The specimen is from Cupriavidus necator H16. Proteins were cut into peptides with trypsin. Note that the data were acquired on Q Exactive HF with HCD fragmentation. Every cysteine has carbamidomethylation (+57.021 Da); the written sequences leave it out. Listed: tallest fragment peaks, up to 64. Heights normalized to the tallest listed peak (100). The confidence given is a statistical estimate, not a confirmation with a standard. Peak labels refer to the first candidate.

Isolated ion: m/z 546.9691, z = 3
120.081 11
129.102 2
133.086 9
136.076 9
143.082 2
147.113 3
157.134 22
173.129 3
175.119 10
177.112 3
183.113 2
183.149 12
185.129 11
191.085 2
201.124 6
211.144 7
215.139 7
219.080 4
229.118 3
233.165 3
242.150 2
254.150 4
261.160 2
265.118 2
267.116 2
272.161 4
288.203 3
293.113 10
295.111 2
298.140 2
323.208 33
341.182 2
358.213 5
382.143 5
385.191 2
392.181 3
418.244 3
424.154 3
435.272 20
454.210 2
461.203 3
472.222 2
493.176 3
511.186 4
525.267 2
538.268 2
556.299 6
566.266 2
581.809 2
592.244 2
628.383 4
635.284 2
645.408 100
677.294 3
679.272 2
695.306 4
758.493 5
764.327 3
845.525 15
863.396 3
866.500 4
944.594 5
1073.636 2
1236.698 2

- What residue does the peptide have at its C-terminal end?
  The residue is arginine (R).

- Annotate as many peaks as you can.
  y_5 645.408
y_5 2+ 323.208
a_2 157.134
y_3 435.272
y_7 845.525
internal-IP-CO 183.149
Imm-F 120.081
b_2 185.129
y_1 175.119
internal-YE 293.113
Imm-Y 136.076
internal-IP 211.144
internal-LS 201.124
y_8 944.594
y_6 758.493
internal-PLF 358.213
internal-SMY 382.143
internal-SM 219.080
b_3-H2O 254.150
b_6 695.306
b_3 272.161
internal-SMYE 511.186
y_5-NH3 628.383
internal-LS-CO 173.129
internal-LF-CO 233.165
y_3-NH3 418.244
b_6-H2O 677.294
internal-EV 229.118
b_8-H2O 863.396
internal-MYE 424.154
internal-YEV 392.181
y_2 288.203
internal-SM-CO 191.085
y_9 1073.636
internal-MY-CO 267.116
b_5 566.266
internal-YE-CO 265.118
b_4-H2O 385.191
internal-LF 261.160
y_10 1236.698
internal-LS-H2O 183.113
a_5 538.268
internal-MY 295.111

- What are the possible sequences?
  - ALSMYEVSIPLFIR [99%]

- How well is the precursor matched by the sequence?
  By calculation the m/z is 546.9690, which means an error of +0.2 ppm.

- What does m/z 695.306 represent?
  m/z 695.306 is b_6: the first 6 residues (ALSMYE), charge 1+.

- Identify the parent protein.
  DUF1993 domain-containing protein (H16_A1926, Q0KAE4), residues 2 to 15.

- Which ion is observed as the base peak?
  Peak at m/z 645.408, assigned y_5: the last 5 residues (PLFIR), charge 1+.